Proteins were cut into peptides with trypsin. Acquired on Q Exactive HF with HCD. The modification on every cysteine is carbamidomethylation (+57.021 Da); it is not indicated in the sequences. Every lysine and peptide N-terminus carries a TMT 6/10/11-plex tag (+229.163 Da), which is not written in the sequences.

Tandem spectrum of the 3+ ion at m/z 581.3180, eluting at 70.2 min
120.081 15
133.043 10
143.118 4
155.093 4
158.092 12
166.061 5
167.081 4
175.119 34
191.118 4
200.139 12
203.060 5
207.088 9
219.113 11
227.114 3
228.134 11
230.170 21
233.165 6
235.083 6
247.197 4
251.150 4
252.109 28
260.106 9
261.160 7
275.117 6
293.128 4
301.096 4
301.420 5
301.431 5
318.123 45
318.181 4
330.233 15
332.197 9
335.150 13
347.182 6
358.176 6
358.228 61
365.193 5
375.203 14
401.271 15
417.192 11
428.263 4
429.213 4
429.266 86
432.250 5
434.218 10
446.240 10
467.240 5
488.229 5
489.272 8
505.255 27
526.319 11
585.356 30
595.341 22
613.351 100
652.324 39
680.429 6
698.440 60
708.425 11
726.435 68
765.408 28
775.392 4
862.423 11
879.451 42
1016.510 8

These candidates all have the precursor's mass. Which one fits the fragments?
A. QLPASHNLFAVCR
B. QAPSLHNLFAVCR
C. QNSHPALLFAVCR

QAPSLHNLFAVCR (B).

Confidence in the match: firm, 99%
Assigned peaks:
175.119	y1 +R
335.150	y2 +C
434.218	y3 +V
505.255	y4 +A
652.324	y5 +F
765.408	y6 +L
879.451	y7 +N
1016.510	y8 +H
358.228	b1 +Q
429.266	b2 +A
526.319	b3 +P
613.351	b4 +S
726.435	b5 +L
432.250	b6^2 +H
489.272	b7^2 +N
158.092	y1-NH3
318.123	y2-NH3
417.192	y3-NH3
488.229	y4-NH3
862.423	y7-NH3
595.341	b4-H2O
708.425	b5-H2O
330.233	a1
401.271	a2
585.356	a4
698.440	a5
191.118	int FA-CO
200.139	int NL-CO
219.113	int FA
228.134	int NL
233.165	int LF-CO
251.150	int LH
252.109	int HN
260.106	int VC
261.160	int LF
318.181	int FAV
332.197	int LFA
365.193	int LHN
375.203	int NLF
446.240	int NLFA
120.081	imm. F
133.043	imm. C(cam)
230.170	tag ion